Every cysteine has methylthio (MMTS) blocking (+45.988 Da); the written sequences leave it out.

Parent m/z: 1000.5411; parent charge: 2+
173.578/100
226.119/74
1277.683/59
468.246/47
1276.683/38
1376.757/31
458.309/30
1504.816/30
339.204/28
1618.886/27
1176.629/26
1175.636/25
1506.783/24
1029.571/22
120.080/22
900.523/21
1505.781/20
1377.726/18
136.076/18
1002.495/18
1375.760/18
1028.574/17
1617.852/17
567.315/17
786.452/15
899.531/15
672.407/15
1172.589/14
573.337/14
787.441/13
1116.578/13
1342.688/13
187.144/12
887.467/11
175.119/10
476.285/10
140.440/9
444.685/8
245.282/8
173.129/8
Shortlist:
1. GVPQIEVTFEIDVN(+0.98)GILR: 50%
2. GVPQIEVTFEIDVN(+0.98)GIIR: 50%
The sequence fits with Ile and with Leu.
Peak annotations (first sequence):
120.08	Imm-F
175.12	y1
339.20	int(PQI)
458.31	y4
468.25	int(PQIE)
567.32	int(PQIEV)
573.34	y5
672.41	y6
787.44	y7
900.52	y8
1029.57	y9
1176.63	y10
1277.68	y11
1376.76	y12
1505.78	y13
1506.78	y13 13C
1618.89	y14

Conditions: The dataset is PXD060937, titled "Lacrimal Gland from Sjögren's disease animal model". Species sampled: Mus musculus. Lacrimal glands lysed in 8 M urea buffer, sonicated; 200 µg protein digested with trypsin/Lys-C on S-Trap; nanoLC (C18, 120 min gradient) on Orbitrap Fusion, DDA top-20 HCD, label-free quantitation. Sample conditions: material: lacrimal gland; strain: NOR/LtJ (NOD-derived); health: Sjögren's disease model (dry eye); time: 38 weeks of age; extract: urea lysate, S-Trap tryptic digest. Protease for the digest: trypsin. For these measurements the instrument was Orbitrap Fusion ETD and fragmentation was done by HCD.